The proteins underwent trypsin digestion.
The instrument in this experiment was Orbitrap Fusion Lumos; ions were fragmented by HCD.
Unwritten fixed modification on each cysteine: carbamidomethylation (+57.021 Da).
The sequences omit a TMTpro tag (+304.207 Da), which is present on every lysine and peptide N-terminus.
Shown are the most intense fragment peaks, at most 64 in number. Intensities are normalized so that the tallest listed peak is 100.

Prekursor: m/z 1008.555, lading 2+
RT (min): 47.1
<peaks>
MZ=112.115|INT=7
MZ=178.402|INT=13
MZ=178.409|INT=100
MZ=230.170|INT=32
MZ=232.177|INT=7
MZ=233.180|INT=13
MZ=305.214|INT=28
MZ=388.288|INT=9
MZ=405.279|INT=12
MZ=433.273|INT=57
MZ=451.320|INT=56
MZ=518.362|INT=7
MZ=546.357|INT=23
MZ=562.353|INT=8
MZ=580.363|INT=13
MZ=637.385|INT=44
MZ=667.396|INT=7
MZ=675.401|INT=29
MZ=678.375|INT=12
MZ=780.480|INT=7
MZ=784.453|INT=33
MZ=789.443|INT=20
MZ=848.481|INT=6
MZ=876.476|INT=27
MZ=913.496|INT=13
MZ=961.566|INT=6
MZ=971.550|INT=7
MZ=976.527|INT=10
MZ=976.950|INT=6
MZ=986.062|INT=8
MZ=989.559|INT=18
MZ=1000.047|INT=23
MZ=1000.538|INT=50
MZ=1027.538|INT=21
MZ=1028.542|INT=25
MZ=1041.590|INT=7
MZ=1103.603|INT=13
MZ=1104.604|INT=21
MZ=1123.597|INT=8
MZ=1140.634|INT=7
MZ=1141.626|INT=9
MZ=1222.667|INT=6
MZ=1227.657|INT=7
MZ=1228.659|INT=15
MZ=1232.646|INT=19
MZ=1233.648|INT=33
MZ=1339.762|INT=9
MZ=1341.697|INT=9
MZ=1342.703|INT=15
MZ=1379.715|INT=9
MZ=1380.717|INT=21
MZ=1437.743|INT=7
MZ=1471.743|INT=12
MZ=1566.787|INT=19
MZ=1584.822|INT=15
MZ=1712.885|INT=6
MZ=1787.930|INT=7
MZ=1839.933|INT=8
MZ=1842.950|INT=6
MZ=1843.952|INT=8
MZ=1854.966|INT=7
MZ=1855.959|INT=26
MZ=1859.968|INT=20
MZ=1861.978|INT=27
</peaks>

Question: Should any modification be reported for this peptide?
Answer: No.

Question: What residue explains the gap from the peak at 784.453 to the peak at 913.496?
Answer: gap=129.043; residue=glutamate (E); residue mass=129.043

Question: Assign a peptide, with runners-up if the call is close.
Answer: QLENSLNEFGEK [0.90]

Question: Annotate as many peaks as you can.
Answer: {"305.214": "tag ion", "405.279": "a1", "433.273": "b1", "451.320": "y1", "518.362": "a2", "546.357": "b2", "562.353": "y2-H2O", "580.363": "y2", "637.385": "y3", "675.401": "b3", "784.453": "y4", "789.443": "b4", "848.481": "a5", "876.476": "b5", "913.496": "y5", "961.566": "a6", "971.550": "b6-H2O", "989.559": "b6", "1027.538": "y6", "1028.542": "y6 iso1", "1103.603": "b7", "1123.597": "y7-NH3", "1227.657": "y8", "1232.646": "b8", "1341.697": "y9", "1379.715": "b9", "1566.787": "y11-NH3"}

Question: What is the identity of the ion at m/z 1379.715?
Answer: That's b9 at m/z 1379.715, in other words the first 9 residues (QLENSLNEF), charge 1+.

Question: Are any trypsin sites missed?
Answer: None.